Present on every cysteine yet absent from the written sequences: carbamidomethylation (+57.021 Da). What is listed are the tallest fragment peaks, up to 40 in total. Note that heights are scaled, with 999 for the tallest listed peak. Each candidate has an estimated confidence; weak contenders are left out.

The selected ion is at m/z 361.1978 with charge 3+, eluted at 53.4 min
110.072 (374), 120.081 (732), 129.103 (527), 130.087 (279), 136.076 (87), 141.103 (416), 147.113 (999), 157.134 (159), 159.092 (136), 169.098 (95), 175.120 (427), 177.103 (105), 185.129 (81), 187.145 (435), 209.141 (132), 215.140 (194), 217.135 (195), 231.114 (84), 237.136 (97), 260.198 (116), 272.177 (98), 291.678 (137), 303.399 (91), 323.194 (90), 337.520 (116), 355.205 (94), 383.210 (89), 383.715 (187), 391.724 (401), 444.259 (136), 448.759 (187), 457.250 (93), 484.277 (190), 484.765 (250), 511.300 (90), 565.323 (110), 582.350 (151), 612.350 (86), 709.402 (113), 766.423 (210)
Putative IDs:
* APFGPTHVQK - almost certain, 99%
Calculated monoisotopic mass: 1080.5716 Da | Mass error: -0.1 ppm | Intensity explained: 54% | Backbone bonds with an ion: 7 of 9 | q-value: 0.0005 | Order not fixed by the main ion series: H7-Q9
Matched peaks: [(110.072, "H immonium"), (120.081, "F immonium"), (129.103, "y(1)-H2O"), (130.087, "y(1)-NH3"), (141.103, "a(2)"), (147.113, "y(1)"), (169.098, "b(2)"), (209.141, "internal HV-CO"), (237.136, "internal HV"), (337.520, "y(9) 3+"), (355.205, "y(6) 2+"), (383.715, "y(7) 2+"), (457.250, "y(8) 2+"), (511.300, "y(4)"), (612.350, "y(5)"), (709.402, "y(6)"), (766.423, "y(7)")]

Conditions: Sample origin: Drosophila melanogaster. Protease: trypsin. MS2 fragmentation method: HCD.